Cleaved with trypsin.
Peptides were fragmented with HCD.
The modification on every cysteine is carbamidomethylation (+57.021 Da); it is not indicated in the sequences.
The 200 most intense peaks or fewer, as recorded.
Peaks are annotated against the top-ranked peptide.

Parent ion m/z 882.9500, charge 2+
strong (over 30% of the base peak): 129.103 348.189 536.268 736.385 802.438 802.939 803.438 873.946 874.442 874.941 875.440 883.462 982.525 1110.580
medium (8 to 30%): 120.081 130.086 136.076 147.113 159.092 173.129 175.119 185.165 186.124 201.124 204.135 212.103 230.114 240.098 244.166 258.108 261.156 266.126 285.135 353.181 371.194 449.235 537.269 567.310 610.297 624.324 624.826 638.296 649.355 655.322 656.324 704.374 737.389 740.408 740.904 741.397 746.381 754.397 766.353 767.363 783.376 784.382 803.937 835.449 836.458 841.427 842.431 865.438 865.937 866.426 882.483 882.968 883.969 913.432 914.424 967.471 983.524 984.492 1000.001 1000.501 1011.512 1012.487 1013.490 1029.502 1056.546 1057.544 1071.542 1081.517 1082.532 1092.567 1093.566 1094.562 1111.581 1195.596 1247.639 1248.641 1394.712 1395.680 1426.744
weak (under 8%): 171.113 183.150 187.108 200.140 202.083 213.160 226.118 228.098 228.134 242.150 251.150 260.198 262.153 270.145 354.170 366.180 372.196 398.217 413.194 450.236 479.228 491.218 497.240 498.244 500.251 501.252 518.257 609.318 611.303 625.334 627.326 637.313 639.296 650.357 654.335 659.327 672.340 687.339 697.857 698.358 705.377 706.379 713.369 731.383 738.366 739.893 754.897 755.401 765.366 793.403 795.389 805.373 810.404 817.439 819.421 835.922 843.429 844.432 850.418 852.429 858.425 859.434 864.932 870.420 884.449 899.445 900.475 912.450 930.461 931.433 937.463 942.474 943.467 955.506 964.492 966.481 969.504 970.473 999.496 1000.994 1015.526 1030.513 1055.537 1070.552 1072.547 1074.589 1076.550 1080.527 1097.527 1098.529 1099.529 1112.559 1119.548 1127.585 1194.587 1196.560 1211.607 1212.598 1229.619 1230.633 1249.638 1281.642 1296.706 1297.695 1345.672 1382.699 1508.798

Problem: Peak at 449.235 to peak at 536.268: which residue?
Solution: Between the peaks lies a gap of 87.033, matching serine (S), for which the residue mass is 87.032.

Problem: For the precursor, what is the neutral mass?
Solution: Mass (neutral) 1763.885 Da, computed as (m/z − 1.00728) × 2.

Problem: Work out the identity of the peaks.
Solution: 120.081 is F immonium, 129.103 is y1-18, 130.086 is y1-17, 147.113 is y1, 173.129 is SL-28 internal, 186.124 is y2-18, 187.108 is y2-17, 201.124 is SL internal, 202.083 is SGG internal, 204.135 is y2, 230.114 is a2, 240.098 is b2-18, 258.108 is b2, 261.156 is y3, 266.126 is HQ internal, 285.135 is FH internal, 348.189 is y4, 353.181 is b3-18, 354.170 is b3-17, 371.194 is b3, 372.196 is b3+i, 398.217 is LFH internal, 413.194 is FHQ internal, 449.235 is y5, 450.236 is y5+i, 500.251 is b4-18, 501.252 is b4-18+i, 518.257 is b4, 536.268 is y6, 537.269 is y6+i, 624.324 is y12^2, 624.826 is y12^2+i, 627.326 is a5, 637.313 is b5-18, 638.296 is b5-17, 639.296 is b5-17+i, 649.355 is y7, 650.357 is y7+i, 655.322 is b5, 656.324 is b5+i, 697.857 is y13^2, 736.385 is y8, 737.389 is y8+i, 754.397 is y14^2, 754.897 is y14^2+i, 755.401 is y14^2+2i, 765.366 is b6-18, 766.353 is b6-17, 783.376 is b6, 784.382 is b6+i, 810.404 is y15-17^2, 817.439 is y9-18, 835.449 is y9, 836.458 is y9+i, 873.946 is prec-18^2, 874.442 is prec-17^2, 874.941 is prec-17^2+i, 875.440 is prec-17^2+2i, 913.432 is b7-17, 982.525 is y10, 983.524 is y10+i, 1011.512 is b8-18, 1012.487 is b8-17, 1013.490 is b8-17+i, 1092.567 is y11-18, 1093.566 is y11-17, 1094.562 is y11-17+i, 1099.529 is b9-17, 1110.580 is y11, 1111.581 is y11+i, 1211.607 is b10-18, 1212.598 is b10-17, 1229.619 is b10, 1247.639 is y12, 1248.641 is y12+i, 1249.638 is y12+2i, 1394.712 is y13

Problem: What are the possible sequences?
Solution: QELFHQFVSLSTSGGK (0.99)
Looks chimeric with: ASSSSLIGGSGAGWEGTALLHHGSYIK (3+), giving 260.198 is y2, 567.310 is y5, 704.374 is y6, 841.427 is y7, 1296.706 is y12